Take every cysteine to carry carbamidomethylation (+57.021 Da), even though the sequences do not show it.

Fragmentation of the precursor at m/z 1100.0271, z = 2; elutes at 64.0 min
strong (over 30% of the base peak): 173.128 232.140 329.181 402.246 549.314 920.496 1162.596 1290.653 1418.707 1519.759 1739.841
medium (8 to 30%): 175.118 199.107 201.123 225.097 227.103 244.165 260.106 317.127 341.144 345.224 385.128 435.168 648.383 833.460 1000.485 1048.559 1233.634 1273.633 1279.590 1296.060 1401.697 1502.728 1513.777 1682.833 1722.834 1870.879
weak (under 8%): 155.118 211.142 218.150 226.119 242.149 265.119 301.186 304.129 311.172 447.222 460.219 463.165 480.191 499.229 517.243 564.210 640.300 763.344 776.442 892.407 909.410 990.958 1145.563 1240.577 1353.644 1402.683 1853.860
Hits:
#1 SLQMGYTQGANQSGQVFGLGR, confident
Modifications: none; Chemical formula: C93H147N29O31S; Matched intensity: 82%; Bonds covered: 19 of 20; Taxon: Homo sapiens; Measured neutral mass: 2198.040 Da; Residues whose order the peaks leave open: S1-L2
Fragment assignments:
1290.65 y13+
1519.76 y15+
1739.84 y17+
1162.60 y11+
329.18 b3+
402.25 y4+
549.31 y5+
232.14 y2+
920.50 y9+
1418.71 y14+
173.13 a2+
833.46 y8+
1870.88 y18+
201.12 b2+
1682.83 y16+
1048.56 y10+
175.12 y1+
1401.70 y14-NH3+
1233.63 y12+
648.38 y6+
1273.63 y13-NH3+
1502.73 y15-NH3+
317.13 internal QMG
1722.83 y17-NH3+
260.11 internal QM
345.22 y3+
517.24 b5+
1145.56 y11-NH3+
301.19 a3+
242.15 internal LQ
990.96 y19-H2O++
499.23 b5-H2O+
763.34 b7-H2O+
776.44 y7+
311.17 b3-H2O+
265.12 internal YT
480.19 internal QMGY
909.41 b8+
460.22 b4+
1853.86 y18-NH3+

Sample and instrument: The sample comes from Homo sapiens. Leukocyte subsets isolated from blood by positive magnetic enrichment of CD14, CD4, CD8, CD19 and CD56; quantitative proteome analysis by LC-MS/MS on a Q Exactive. Recorded for this sample: clinical group: rheumatoid arthritis; material: CD8+ T cells; method: LC-MS/MS Q Exactive. Fragmentation technique: HCD.